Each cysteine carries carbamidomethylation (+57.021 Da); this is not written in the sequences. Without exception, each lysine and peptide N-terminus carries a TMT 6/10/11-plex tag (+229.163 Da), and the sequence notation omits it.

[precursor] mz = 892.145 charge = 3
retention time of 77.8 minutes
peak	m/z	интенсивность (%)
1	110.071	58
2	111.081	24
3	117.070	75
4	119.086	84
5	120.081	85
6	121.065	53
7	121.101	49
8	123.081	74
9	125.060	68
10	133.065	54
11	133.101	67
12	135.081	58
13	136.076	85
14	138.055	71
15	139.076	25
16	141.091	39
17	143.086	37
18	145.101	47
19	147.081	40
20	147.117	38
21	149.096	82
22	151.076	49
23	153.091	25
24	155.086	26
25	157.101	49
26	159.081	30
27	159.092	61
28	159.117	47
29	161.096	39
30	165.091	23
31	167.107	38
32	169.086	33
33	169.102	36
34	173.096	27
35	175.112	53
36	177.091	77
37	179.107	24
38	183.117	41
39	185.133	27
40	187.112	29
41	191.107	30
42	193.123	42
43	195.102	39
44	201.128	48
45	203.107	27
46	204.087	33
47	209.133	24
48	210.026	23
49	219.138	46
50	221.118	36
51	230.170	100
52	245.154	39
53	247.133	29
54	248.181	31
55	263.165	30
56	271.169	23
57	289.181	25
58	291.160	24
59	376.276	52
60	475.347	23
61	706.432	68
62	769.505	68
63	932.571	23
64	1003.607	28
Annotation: 376.276 = y1, 475.347 = y2, 706.432 = y5, 769.505 = b5, 932.571 = b6, 1003.607 = b7, 136.076 = imm Y, 159.092 = imm W, 230.170 = intact tag
Putative peptide: LLVVDYATCSSASWWGSSVK
Estimated confidence: 90%
Other contenders: none
Modifications: only the fixed ones | Elemental formula: C116[13C]8H190N26[15N]2O35S | Calculated monoisotopic mass: 2673.3878 Da | Matched intensity: 18% | Backbone bonds with an ion: 6 of 19 | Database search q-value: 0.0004 | Protein match: Chymotrypsin-like elastase family member 2A (Cela2a, P05208) | Residues: 180-199 | Observed mass: 2673.413 Da | Stretches of unproven order: L1-D5, T8-W15, G16-S18

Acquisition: The sample was obtained from Mus musculus. Digestion was done with trypsin. Acquisition details: instrument Orbitrap Exploris 240, fragmentation HCD.